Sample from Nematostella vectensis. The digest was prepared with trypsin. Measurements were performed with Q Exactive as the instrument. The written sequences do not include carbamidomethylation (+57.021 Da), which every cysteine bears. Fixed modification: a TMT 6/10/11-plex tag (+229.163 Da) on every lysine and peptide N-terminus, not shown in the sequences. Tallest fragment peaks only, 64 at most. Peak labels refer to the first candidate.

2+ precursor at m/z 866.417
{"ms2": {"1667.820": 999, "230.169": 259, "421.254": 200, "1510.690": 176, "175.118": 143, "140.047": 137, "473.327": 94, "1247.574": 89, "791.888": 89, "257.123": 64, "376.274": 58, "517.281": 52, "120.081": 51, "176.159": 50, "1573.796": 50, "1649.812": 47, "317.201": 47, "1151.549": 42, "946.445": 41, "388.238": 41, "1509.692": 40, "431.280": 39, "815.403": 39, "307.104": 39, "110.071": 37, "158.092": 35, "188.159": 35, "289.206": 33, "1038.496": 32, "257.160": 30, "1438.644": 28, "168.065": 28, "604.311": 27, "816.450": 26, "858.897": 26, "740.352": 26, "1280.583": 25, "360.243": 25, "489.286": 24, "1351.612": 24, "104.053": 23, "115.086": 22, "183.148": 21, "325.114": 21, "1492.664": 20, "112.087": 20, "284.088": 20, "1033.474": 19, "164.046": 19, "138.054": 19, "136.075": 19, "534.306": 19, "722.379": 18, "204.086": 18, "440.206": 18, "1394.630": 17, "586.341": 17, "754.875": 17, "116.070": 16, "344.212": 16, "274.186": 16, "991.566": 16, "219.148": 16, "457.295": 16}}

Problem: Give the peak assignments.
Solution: 104.05 -> Imm-M; 112.09 -> Imm-R-NH3; 120.08 -> Imm-F; 158.09 -> y1-NH3; 175.12 -> y1; 230.17 -> tag ion; 257.16 -> y2-NH3; 274.19 -> y2; 289.21 -> a1; 317.20 -> b1; 360.24 -> a2; 388.24 -> b2; 421.25 -> y3; 489.29 -> a3; 517.28 -> b3; 604.31 -> b4; 722.38 -> y6; 815.40 -> b6-CH4SO; 946.45 -> b7-CH4SO; 1033.47 -> b8-CH4SO; 1151.55 -> y10-CH4SO; 1247.57 -> b10-CH4SO; 1280.58 -> y11-CH4SO

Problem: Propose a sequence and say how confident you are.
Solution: SAESM(ox)QMSVDFVR
Assignment confidence: 90%
Lower-ranked matches: SAESMQM(ox)SVDFVR (confidence 5%)

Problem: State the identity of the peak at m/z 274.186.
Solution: m/z 274.186 is identified as y2, representing the last 2 residues (VR), charge 1+.

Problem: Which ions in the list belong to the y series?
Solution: y1, y2, y3 and y6.

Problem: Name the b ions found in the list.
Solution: b1, b2, b3 and b4.